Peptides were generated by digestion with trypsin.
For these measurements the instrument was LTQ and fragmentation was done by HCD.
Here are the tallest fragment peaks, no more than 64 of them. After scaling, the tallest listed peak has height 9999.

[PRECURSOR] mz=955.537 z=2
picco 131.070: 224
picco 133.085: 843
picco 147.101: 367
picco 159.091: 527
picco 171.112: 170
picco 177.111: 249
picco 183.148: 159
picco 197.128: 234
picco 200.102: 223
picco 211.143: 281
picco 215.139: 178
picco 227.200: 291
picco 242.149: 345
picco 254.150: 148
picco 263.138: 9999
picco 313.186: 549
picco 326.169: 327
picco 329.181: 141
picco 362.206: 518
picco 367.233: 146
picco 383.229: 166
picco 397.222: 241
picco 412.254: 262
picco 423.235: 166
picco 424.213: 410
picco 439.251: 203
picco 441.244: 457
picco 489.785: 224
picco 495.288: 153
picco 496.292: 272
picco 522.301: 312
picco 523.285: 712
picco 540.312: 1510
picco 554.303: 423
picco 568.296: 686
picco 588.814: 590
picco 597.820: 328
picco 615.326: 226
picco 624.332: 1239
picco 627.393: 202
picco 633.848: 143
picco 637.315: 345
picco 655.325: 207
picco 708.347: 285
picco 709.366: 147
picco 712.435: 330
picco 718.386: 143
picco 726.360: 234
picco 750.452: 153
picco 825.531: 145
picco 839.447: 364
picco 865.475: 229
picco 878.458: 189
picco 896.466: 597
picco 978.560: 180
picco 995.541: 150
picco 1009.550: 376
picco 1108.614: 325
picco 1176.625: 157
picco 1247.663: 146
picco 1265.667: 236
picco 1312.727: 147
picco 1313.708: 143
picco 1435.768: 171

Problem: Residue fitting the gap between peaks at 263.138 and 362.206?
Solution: Measured gap 99.068 versus residue mass 99.068: a match to valine (V).

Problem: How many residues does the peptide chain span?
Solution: 18 residues long.

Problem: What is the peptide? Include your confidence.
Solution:
1. QALQVPLDLESALGLVPF (99%)

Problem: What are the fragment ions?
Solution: 263.138 (y2 +PF), 362.206 (y3 +V), 200.102 (b2 +QA), 313.186 (b3 +L), 441.244 (b4 +Q), 540.312 (b5 +V), 750.452 (b7 +PL), 865.475 (b8 +D), 978.560 (b9 +L), 1265.667 (b12 +ESA), 1435.768 (b14 +LG), 423.235 (b4-H2O), 424.213 (b4-NH3), 522.301 (b5-H2O), 523.285 (b5-NH3), 1176.625 (b11-H2O), 1247.663 (b12-H2O), 171.112 (internal LG), 183.148 (internal PL-CO), 197.128 (internal VP), 211.143 (internal PL), 242.149 (internal LQ), 326.169 (internal PLD), 329.181 (internal SALG), 367.233 (internal GLVP), 412.254 (internal ALQV), 439.251 (internal PLDL), 568.296 (internal PLDLE), 655.325 (internal PLDLES)

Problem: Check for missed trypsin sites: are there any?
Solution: No missed cleavages.

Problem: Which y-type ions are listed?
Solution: y2 and y3.

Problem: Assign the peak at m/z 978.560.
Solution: That's b9 at m/z 978.560, in other words the first 9 residues (QALQVPLDL), charge 1+.